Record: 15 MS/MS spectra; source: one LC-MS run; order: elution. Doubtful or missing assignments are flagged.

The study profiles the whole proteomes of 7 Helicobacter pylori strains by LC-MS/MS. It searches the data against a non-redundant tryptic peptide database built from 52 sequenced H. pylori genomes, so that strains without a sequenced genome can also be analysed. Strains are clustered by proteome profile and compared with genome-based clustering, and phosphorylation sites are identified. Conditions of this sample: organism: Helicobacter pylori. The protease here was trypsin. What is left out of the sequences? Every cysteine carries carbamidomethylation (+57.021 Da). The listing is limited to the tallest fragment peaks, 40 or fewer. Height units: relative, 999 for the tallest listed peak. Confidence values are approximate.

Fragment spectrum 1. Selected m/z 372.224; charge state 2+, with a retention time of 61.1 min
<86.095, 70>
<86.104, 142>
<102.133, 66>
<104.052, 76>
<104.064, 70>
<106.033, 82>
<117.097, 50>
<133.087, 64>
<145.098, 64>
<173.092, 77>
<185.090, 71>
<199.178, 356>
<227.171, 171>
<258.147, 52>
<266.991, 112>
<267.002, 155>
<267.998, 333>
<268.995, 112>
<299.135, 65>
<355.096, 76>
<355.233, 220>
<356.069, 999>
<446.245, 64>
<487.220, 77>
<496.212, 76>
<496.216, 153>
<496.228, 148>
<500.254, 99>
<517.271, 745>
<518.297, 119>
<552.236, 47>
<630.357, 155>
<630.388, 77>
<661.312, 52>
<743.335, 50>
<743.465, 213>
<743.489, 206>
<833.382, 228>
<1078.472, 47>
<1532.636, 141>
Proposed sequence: IIAGNQK (confidence 0.55) / none of these (confidence 0.45)
Fragment assignments:
- 86.095: immonium L/I
- 199.178: a(2)
- 227.171: b(2)
- 258.147: y(2)-NH3
- 355.233: b(4)
- 446.245: y(4)
- 500.254: y(5)-NH3
- 517.271: y(5)
- 630.357: y(6)

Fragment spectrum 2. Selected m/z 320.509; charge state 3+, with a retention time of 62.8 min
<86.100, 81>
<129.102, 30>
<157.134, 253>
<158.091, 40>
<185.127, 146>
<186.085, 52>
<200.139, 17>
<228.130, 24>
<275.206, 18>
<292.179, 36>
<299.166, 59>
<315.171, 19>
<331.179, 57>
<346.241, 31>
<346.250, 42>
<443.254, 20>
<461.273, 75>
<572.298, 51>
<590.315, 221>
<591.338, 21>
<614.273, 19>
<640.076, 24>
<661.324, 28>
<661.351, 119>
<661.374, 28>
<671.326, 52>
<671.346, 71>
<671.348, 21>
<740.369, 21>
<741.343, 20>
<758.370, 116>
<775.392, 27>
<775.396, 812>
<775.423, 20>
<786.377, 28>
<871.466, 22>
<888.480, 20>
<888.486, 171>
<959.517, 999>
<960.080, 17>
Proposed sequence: ALNAEDAKK (confidence 0.99)
Modifications: none; Explained intensity: 81%; Backbone bonds with an ion: 7 of 8
Fragment assignments:
- 129.102: y(1)-H2O
- 157.134: a(2)
- 158.091: NA-CO internal
- 185.127: b(2)
- 186.085: NA internal
- 200.139: AK internal
- 275.206: y(2)
- 299.166: b(3)
- 331.179: y(6)(2+)
- 346.241: y(3)
- 443.254: y(4)-H2O
- 461.273: y(4)
- 572.298: y(5)-H2O
- 590.315: y(5)
- 614.273: b(6)
- 661.351: y(6)
- 758.370: y(7)-NH3
- 775.396: y(7)
- 871.466: y(8)-NH3
- 888.480: y(8)
- 959.517: parent

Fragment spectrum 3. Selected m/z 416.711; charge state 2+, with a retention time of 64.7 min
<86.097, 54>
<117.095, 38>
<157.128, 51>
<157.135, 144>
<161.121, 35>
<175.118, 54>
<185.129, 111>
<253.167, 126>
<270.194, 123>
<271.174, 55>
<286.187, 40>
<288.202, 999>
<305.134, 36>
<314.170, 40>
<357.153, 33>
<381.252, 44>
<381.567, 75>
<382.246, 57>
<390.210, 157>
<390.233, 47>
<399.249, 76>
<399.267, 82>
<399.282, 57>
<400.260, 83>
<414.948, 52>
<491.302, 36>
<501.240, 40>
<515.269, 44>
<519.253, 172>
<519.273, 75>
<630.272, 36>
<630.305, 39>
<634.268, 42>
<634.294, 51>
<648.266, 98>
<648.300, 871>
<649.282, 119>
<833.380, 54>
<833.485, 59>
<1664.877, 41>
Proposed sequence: AIEEGSAR (confidence 0.95)
Modifications: none; Explained intensity: 38%; Backbone bonds with an ion: 4 of 7; Protein's organism: Helicobacter pylori
Fragment assignments:
- 86.097: immonium L/I
- 157.135: a(2)
- 175.118: y(1)
- 185.129: b(2)
- 314.170: b(3)
- 390.210: y(4)
- 501.240: y(5)-H2O
- 519.253: y(5)
- 630.272: y(6)-H2O
- 648.300: y(6)

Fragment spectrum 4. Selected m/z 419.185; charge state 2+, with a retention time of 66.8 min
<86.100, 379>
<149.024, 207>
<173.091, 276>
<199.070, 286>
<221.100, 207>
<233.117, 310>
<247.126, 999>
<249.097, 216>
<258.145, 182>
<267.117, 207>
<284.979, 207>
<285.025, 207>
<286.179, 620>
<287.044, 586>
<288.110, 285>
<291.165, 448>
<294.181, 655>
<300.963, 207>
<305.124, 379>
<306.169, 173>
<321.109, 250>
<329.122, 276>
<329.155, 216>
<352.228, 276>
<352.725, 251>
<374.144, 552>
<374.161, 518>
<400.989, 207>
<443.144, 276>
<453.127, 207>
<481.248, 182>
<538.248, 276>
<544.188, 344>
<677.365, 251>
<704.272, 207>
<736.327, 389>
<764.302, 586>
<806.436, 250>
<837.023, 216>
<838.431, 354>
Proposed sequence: no peptide assigned

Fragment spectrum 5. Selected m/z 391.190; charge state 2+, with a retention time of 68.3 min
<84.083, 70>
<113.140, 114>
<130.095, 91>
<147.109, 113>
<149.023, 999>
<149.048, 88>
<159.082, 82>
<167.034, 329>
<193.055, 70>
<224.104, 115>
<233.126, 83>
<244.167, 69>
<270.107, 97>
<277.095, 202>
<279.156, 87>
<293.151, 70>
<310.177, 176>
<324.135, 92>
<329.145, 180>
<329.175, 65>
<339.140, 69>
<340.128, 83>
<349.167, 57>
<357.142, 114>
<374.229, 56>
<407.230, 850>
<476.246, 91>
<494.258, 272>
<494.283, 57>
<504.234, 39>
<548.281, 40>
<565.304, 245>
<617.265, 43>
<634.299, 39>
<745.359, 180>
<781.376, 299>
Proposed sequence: ESASPYK (confidence 0.98)
Modifications: none; Explained intensity: 40%; Backbone bonds with an ion: 4 of 6
Fragment assignments:
- 270.107: b(3)-H2O
- 293.151: y(2)-NH3
- 310.177: y(2)
- 357.142: b(4)-H2O
- 407.230: y(3)
- 476.246: y(4)-H2O
- 494.258: y(4)
- 548.281: y(5)-NH3
- 565.304: y(5)
- 617.265: b(6)-H2O
- 781.376: parent

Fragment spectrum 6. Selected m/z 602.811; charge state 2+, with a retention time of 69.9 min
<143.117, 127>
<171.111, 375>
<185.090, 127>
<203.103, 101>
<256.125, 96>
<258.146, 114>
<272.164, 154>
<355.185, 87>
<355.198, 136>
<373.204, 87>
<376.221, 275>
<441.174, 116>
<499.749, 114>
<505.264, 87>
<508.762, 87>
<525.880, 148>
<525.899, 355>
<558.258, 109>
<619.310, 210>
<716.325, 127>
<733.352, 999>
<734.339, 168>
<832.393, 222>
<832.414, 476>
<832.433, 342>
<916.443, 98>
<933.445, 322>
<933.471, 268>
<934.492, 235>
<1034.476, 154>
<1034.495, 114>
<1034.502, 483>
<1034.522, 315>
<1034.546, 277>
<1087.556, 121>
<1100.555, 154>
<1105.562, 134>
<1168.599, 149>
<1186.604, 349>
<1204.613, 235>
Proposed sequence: VATTVNNETQK (confidence 0.90) / AVTTVNNETQK (confidence 0.05)
Modifications: none; Explained intensity: 52%; Backbone bonds with an ion: 8 of 10
Fragment assignments under the best match:
- 143.117: a(2)
- 171.111: b(2)
- 203.103: TT internal
- 258.146: y(2)-NH3
- 272.164: b(3)
- 355.198: b(4)-H2O
- 373.204: b(4)
- 376.221: y(3)
- 505.264: y(4)
- 508.762: y(9)-H2O(2+)
- 619.310: y(5)
- 716.325: y(6)-NH3
- 733.352: y(6)
- 832.414: y(7)
- 916.443: y(8)-NH3
- 933.471: y(8)
- 1034.502: y(9)
- 1087.556: y(10)-H2O
- 1105.562: y(10)

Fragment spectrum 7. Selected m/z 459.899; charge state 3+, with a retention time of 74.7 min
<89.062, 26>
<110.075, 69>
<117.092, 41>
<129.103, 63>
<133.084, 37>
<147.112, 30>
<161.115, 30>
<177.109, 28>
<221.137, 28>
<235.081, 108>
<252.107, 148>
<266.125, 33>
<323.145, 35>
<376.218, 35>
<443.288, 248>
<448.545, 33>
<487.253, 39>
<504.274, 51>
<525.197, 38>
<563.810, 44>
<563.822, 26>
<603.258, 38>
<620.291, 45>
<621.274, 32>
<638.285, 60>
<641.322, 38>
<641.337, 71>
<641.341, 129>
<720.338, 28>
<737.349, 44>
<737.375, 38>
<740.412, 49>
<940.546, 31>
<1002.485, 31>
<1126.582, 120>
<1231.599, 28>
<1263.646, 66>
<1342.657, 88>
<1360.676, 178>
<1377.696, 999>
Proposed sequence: NHADSLVHQTQK (confidence 0.99)
Modifications: none; Explained intensity: 34%; Backbone bonds with an ion: 9 of 11; Protein's organism: Helicobacter pylori
Fragment assignments:
- 129.103: y(1)-H2O
- 147.112: y(1)
- 235.081: b(2)-NH3
- 252.107: b(2)
- 323.145: b(3)
- 376.218: y(3)
- 487.253: y(4)-NH3
- 504.274: y(4)
- 525.197: b(5)
- 620.291: b(6)-H2O
- 621.274: b(6)-NH3
- 638.285: b(6)
- 641.337: y(5)
- 720.338: b(7)-NH3
- 737.349: b(7)
- 740.412: y(6)
- 1002.485: b(9)
- 1126.582: y(10)
- 1231.599: b(11)
- 1263.646: y(11)

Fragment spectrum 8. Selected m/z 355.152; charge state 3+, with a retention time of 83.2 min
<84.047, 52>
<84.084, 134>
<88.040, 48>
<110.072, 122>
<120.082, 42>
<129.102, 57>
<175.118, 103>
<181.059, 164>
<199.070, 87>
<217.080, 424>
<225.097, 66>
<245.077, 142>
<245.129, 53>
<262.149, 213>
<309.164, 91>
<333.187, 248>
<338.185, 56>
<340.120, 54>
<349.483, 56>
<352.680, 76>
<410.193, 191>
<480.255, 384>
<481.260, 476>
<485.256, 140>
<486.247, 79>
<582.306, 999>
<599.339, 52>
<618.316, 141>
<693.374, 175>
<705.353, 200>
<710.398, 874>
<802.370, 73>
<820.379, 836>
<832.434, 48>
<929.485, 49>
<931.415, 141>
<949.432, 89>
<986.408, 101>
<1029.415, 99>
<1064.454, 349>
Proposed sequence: DEDSHFASR (confidence 0.99)
Modifications: none; Explained intensity: 28%; Backbone bonds with an ion: 7 of 8; Protein's organism: Helicobacter pylori
Fragment assignments:
- 88.040: a(1)
- 110.072: immonium H
- 120.082: immonium F
- 175.118: y(1)
- 217.080: a(2)
- 245.077: b(2)
- 245.129: y(2)-NH3
- 262.149: y(2)
- 309.164: y(5)(2+)
- 333.187: y(3)
- 349.483: parent-NH3(3+)
- 352.680: y(6)(2+)
- 410.193: y(7)(2+)
- 480.255: y(4)

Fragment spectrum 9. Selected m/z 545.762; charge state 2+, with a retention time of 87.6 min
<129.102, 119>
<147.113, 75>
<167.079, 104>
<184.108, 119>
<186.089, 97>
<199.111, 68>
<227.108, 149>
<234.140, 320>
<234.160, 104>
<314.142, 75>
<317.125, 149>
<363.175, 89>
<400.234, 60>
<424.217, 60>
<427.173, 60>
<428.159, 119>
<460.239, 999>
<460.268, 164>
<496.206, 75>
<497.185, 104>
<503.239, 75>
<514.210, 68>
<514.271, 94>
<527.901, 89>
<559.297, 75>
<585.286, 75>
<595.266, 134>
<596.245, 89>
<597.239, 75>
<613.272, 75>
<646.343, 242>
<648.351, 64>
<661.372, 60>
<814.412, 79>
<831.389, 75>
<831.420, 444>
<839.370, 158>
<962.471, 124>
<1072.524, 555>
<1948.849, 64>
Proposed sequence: QMGQSVPESK (confidence 0.99)
Modifications: none; Explained intensity: 52%; Backbone bonds with an ion: 7 of 9; Protein's organism: Helicobacter pylori
Fragment assignments:
- 129.102: y(1)-H2O
- 147.113: y(1)
- 186.089: GQ internal
- 234.140: y(2)
- 317.125: b(3)
- 427.173: b(4)-H2O
- 428.159: b(4)-NH3
- 460.239: y(4)
- 514.210: b(5)-H2O
- 613.272: b(6)-H2O
- 646.343: y(6)
- 831.420: y(8)
- 839.370: b(8)-H2O
- 962.471: y(9)

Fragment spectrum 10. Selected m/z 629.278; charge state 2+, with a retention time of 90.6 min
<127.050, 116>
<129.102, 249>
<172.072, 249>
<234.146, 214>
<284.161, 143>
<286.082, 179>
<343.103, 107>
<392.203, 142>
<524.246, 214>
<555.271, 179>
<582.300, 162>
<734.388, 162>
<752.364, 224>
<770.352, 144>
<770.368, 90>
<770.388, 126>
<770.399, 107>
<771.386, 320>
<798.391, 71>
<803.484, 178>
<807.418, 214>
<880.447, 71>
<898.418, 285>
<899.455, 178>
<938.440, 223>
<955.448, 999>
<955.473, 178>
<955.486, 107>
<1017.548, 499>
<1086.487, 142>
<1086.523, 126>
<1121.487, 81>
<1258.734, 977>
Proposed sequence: GNMGQTNYSASK (confidence 0.99)
Modifications: none; Explained intensity: 39%; Backbone bonds with an ion: 6 of 11
Fragment assignments:
- 129.102: y(1)-H2O
- 172.072: b(2)
- 234.146: y(2)
- 286.082: b(3)-NH3
- 343.103: b(4)-NH3
- 555.271: y(5)
- 752.364: y(7)-H2O
- 770.368: y(7)
- 898.418: y(8)
- 955.448: y(9)
- 1086.487: y(10)

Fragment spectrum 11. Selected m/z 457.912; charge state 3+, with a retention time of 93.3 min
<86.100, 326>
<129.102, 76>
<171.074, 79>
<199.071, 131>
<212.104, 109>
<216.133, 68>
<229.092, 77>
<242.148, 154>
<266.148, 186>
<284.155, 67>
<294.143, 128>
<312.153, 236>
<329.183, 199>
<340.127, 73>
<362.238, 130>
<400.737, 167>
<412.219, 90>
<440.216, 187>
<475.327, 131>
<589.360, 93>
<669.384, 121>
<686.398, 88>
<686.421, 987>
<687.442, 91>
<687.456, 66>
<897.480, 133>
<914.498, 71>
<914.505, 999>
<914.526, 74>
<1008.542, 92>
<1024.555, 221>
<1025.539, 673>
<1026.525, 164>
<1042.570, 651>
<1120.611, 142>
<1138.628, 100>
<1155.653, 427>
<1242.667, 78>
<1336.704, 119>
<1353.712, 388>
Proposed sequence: ESLQNNPNLSKK (confidence 0.99)
Modifications: none; Explained intensity: 74%; Backbone bonds with an ion: 9 of 11; Protein's organism: Helicobacter pylori
Fragment assignments:
- 129.102: y(1)-H2O
- 199.071: b(2)-H2O
- 212.104: NP internal
- 216.133: SK internal
- 229.092: NN internal
- 242.148: LQ internal
- 312.153: b(3)-H2O
- 329.183: SLQ internal
- 362.238: y(3)
- 400.737: y(7)(2+)
- 412.219: PNLS internal
- 440.216: b(4)-H2O
- 475.327: y(4)
- 589.360: y(5)
- 669.384: y(6)-NH3
- 686.421: y(6)
- 897.480: y(8)-NH3
- 914.505: y(8)
- 1024.555: y(9)-H2O
- 1025.539: y(9)-NH3
- 1042.570: y(9)
- 1138.628: y(10)-NH3
- 1155.653: y(10)
- 1242.667: y(11)

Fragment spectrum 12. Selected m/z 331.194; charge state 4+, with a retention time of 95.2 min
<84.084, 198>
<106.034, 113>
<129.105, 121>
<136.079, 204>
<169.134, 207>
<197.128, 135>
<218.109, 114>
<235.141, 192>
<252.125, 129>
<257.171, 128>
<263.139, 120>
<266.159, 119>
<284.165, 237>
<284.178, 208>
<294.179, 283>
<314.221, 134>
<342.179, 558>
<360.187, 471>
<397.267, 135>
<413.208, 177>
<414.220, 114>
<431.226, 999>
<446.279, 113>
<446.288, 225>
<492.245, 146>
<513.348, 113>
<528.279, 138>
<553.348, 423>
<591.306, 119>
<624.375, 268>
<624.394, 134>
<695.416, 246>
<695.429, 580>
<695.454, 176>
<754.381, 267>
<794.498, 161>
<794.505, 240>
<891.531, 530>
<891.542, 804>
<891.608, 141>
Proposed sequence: KGSSAPVAAGVIHK (confidence 0.90)
Modifications: none; Explained intensity: 47%; Backbone bonds with an ion: 6 of 13
Fragment assignments:
- 169.134: PV-CO internal
- 197.128: PV internal
- 342.179: b(4)-H2O
- 360.187: b(4)
- 413.208: b(5)-H2O
- 431.226: b(5)
- 446.279: y(9)(2+)
- 528.279: b(6)
- 553.348: y(5)
- 624.375: y(6)
- 695.416: y(7)
- 794.498: y(8)
- 891.542: y(9)

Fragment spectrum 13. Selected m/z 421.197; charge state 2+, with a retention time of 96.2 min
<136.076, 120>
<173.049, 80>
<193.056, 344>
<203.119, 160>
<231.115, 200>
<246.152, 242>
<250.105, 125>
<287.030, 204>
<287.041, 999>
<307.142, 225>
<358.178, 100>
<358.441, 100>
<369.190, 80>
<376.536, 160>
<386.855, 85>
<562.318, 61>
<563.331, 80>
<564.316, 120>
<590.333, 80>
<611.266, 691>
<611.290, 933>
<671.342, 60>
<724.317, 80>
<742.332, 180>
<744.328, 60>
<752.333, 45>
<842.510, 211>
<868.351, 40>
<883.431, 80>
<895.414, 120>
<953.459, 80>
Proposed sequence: VMYSDAR (confidence 0.90)
Modifications: none; Explained intensity: 31%; Backbone bonds with an ion: 3 of 6
Fragment assignments:
- 136.076: immonium Y
- 203.119: a(2)
- 231.115: b(2)
- 246.152: y(2)
- 611.290: y(5)
- 724.317: y(6)-H2O
- 742.332: y(6)

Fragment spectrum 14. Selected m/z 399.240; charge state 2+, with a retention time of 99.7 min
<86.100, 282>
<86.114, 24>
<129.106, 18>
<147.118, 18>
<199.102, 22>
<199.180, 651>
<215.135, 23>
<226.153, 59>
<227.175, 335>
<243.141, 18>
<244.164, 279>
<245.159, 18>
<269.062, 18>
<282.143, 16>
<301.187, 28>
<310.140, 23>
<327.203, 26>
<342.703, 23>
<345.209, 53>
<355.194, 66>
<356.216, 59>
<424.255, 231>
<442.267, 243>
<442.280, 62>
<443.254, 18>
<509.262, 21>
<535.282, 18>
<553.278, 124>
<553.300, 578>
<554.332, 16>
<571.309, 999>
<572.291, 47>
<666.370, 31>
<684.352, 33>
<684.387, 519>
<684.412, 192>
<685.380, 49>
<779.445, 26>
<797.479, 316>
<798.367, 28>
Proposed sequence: IIEPTPK (confidence 0.99)
Modifications: none; Explained intensity: 78%; Backbone bonds with an ion: 5 of 6
Fragment assignments:
- 199.180: a(2)
- 226.153: y(2)-H2O
- 227.175: b(2)
- 244.164: y(2)
- 327.203: y(3)-H2O
- 342.703: y(6)(2+)
- 345.209: y(3)
- 356.216: b(3)
- 424.255: y(4)-H2O
- 442.267: y(4)
- 553.300: y(5)-H2O
- 571.309: y(5)
- 666.370: y(6)-H2O
- 684.387: y(6)
- 797.479: parent

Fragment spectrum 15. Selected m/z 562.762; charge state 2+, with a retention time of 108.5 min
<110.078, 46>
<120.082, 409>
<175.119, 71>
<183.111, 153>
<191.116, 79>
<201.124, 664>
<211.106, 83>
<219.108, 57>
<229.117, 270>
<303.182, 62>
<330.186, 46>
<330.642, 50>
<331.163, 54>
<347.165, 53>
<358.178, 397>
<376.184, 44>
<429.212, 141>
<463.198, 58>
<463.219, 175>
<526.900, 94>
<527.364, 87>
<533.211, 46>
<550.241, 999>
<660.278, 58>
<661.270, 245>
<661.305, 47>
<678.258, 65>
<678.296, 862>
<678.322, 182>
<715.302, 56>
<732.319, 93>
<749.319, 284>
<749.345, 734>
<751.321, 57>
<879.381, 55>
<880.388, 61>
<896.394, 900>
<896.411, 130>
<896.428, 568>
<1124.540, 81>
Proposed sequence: EVFAQSCQR (confidence 0.99)
Modifications: only the fixed ones; Explained intensity: 64%; Backbone bonds with an ion: 6 of 8
Fragment assignments:
- 120.082: immonium F
- 175.119: y(1)
- 201.124: a(2)
- 211.106: b(2)-H2O
- 229.117: b(2)
- 303.182: y(2)
- 330.642: y(5)-H2O(2+)
- 358.178: b(3)-H2O
- 376.184: b(3)
- 429.212: b(4)-H2O
- 533.211: y(4)-NH3
- 550.241: y(4)
- 660.278: y(5)-H2O
- 661.270: y(5)-NH3
- 678.296: y(5)
- 732.319: y(6)-NH3
- 749.345: y(6)
- 879.381: y(7)-NH3
- 880.388: y(7)-NH3 M+1
- 896.411: y(7)